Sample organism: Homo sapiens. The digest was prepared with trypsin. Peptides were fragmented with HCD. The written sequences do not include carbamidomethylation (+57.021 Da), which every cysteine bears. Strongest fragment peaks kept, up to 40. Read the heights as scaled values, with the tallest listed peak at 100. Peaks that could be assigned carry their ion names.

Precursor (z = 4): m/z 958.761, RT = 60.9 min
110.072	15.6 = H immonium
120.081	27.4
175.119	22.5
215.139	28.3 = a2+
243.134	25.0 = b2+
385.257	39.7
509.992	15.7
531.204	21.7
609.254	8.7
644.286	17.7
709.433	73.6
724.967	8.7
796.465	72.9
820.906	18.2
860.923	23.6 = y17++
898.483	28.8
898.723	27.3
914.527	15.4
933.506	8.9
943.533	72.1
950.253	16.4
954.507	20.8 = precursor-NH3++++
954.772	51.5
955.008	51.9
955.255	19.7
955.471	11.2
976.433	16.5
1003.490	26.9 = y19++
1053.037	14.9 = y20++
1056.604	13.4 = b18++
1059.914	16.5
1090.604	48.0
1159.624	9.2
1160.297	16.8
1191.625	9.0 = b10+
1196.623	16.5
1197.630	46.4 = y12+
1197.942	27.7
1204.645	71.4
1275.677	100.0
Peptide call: LENGELEHIRPKIVVVWVGTNNHGHTAEQVTGGIK
Confidence in the match: 0.60